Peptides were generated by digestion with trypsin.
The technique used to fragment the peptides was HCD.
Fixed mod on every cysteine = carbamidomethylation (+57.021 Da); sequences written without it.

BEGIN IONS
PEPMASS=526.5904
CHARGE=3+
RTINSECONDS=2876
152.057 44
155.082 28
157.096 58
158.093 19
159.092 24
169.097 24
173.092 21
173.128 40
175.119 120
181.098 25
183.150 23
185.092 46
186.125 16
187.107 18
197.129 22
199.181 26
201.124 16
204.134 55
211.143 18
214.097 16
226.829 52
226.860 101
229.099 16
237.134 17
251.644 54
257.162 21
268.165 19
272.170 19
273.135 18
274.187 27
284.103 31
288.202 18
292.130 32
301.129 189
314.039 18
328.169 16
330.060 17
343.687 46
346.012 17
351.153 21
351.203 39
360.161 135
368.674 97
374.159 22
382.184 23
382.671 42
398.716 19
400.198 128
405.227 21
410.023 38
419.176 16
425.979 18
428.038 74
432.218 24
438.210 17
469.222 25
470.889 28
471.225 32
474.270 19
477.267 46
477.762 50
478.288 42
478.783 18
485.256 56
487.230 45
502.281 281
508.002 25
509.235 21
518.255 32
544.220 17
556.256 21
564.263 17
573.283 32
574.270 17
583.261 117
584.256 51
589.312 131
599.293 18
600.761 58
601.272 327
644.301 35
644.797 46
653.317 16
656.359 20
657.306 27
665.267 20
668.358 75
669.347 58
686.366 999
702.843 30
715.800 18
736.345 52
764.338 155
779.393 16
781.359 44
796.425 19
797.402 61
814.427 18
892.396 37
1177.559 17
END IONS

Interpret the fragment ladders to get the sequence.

The precursor ion (m/z 526.5904, charge 3+) has a neutral mass of 1576.749 Da.

y series, C-terminal residue first, counted from water plus a proton (19.018):
y1 175.119: +156.101 = R
y2 274.187: +99.068 = V
y3 405.227: +131.040 = M
y4 502.281: +97.054 = P
y5 589.312: +87.031 = S
y6 686.366: +97.054 = P
y7 814.427: +128.061 = Q
From the final y ion to the whole peptide (MH+): 763.33 = a gap that this step does not resolve

Start at 1.007 (a proton) and follow the b series from the N-terminus:
b2 301.129: +300.122 = perhaps H + Y, or N + W (order unknown)
b3 400.198: +99.069 = V
b4 487.230: +87.032 = S
b5 601.272: +114.042 = N
b6 764.338: +163.066 = Y
b7 892.396: +128.058 = Q

These steps get as far as {300.122}VSNYQPSPMVR, leaving the gaps open.

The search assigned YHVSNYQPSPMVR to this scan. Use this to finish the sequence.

300.122: YH, 300.122 by calculation
The peptide's calculated mass is 1576.746 Da.

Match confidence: 0.99
Peak identities: 175.119 is y1 +R; 274.187 is y2 +V; 405.227 is y3 +M; 502.281 is y4 +P; 251.644 is y4^2; 589.312 is y5 +S; 686.366 is y6 +P; 343.687 is y6^2; 814.427 is y7 +Q; 301.129 is b2 +YH; 400.198 is b3 +V; 487.230 is b4 +S; 601.272 is b5 +N; 764.338 is b6 +Y; 382.671 is b6^2; 892.396 is b7 +Q; 158.093 is y1-NH3; 257.162 is y2-NH3; 485.256 is y4-NH3; 668.358 is y6-H2O; 797.402 is y7-NH3; 382.184 is b3-H2O; 469.222 is b4-H2O; 583.261 is b5-H2O; 374.159 is b6-NH3^2; 273.135 is a2; 736.345 is a6; 157.096 is internal-PS-CO; 169.097 is internal-VS-H2O; 185.092 is internal-PS; 187.107 is internal-VS; 229.099 is internal-PM; 237.134 is internal-HV; 292.130 is internal-YQ; 328.169 is internal-PMV; 438.210 is internal-HVSN